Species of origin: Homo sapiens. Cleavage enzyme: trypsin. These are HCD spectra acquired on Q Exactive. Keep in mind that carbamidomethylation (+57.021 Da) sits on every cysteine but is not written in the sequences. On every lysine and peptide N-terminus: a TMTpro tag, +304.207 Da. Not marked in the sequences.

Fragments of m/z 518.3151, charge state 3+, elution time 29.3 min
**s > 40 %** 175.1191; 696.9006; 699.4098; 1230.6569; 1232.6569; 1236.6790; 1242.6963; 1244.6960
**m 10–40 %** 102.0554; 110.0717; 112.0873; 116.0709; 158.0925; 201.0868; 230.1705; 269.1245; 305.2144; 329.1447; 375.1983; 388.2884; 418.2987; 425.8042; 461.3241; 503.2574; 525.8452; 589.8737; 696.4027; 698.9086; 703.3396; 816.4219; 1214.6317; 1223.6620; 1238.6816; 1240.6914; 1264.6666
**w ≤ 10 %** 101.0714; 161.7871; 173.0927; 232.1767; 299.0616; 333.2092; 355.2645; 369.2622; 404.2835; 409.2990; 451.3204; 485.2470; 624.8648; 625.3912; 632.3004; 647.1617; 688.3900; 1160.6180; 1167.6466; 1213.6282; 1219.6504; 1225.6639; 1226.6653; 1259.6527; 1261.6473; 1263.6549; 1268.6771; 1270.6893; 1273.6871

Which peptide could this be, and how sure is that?
1. LKAEQEAR	99%

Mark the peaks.
101.0714 imm Q | 102.0554 imm E | 112.0873 imm R-NH3 | 158.0925 y1-NH3 | 175.1191 y1 | 305.2144 tag ion | 329.1447 internal-AEQ | 375.1983 y3 | 418.2987 b1 | 425.8042 b2^2 | 461.3241 b3^2 | 485.2470 y4-H2O | 503.2574 y4 | 525.8452 b4^2 | 589.8737 b5^2 | 632.3004 y5 | 703.3396 y6

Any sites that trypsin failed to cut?
1, on the C-terminal side of K2.